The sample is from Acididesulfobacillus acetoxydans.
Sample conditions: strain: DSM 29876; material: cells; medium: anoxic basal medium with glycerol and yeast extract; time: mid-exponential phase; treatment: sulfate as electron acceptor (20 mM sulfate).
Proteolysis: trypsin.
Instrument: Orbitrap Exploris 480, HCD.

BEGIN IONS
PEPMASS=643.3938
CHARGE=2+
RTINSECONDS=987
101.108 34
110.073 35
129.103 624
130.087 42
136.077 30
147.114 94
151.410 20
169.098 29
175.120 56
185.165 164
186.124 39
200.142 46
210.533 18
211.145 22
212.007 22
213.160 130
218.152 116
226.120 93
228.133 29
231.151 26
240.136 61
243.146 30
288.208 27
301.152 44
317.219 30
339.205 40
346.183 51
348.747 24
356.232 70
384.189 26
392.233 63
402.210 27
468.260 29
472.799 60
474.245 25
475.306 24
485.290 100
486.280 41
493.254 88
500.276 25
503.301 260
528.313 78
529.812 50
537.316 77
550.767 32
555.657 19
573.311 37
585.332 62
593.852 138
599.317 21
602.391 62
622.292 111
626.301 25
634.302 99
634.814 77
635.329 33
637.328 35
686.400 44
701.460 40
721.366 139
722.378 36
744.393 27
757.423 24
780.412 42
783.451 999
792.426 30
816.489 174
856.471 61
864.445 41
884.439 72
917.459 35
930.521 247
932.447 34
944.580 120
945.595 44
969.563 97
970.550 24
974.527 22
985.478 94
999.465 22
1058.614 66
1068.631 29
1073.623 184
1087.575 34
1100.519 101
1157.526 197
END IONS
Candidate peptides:
  VLEKDVTLAVAK (99%)
Elemental formula: C58H104N14O18
Monoisotopic mass: 1284.7653 Da
Share of listed intensity explained: 36%
Order taken from the database: T7-A9
Fragment matches: y1+ 147.11, y2+ 218.15, y3+ 317.22, y6+ 602.39, y7+ 701.46, y8+ 816.49, y9+ 944.58, y9++ 472.80, y10+ 1073.62, y10++ 537.32, y11++ 593.85, b2+ 213.16, b5+ 585.33, b9+ 969.56, b9++ 485.29, b10+ 1068.63, y1-H2O+ 129.10, y1-NH3+ 130.09, y2-H2O+ 200.14, y10-H2O++ 528.31, a2+ 185.17, immonium K 101.11
Likely also present: LNKFPLVQNGR/2 at m/z 643.37, with y1+ 175.12, y3+ 346.18, b3+ 356.23, y4+ 474.25, b4+ 503.30, y5+ 573.31, y6+ 686.40, y7+ 783.45, y8+ 930.52, y9+ 1058.61